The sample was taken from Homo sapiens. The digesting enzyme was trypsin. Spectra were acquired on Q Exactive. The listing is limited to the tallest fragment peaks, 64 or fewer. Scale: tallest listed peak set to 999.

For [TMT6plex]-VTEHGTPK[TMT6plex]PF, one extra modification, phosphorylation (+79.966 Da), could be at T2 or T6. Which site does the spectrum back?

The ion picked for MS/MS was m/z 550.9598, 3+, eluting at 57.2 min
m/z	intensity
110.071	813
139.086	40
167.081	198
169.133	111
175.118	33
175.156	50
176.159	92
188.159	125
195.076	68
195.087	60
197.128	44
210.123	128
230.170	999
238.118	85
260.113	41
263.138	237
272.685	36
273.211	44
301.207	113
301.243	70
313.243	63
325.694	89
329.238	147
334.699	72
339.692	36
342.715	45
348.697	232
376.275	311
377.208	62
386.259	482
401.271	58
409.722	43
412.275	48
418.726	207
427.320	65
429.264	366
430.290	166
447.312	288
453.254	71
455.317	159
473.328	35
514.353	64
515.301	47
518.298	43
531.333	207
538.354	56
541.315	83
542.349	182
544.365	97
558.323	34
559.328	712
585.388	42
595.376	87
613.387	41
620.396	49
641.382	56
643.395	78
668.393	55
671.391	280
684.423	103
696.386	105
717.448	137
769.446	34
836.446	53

b4++ at 348.697, b3 at 559.328 and b4 at 696.386 will fit T6 but will not fit T2. The residue carrying it is T6: [TMT6plex]-VTEHGT[Phospho]PK[TMT6plex]PF.

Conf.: high
Peak identities:
230.170,whole tag
110.071,H immonium
559.328,b3
263.138,y2
348.697,b4++
418.726,b6-H3PO4++
531.333,a3
455.317,int. PK[TMT6plex]
329.238,b1
717.448,y4
696.386,b4
541.315,b3-H2O
301.243,a1
427.320,int. PK[TMT6plex]-CO
377.208,b5++
195.087,int. HG
668.393,a4
836.446,b6-H3PO4
620.396,y3
412.275,b2-H2O
518.298,prec-H3PO4+++
339.692,b4-H2O++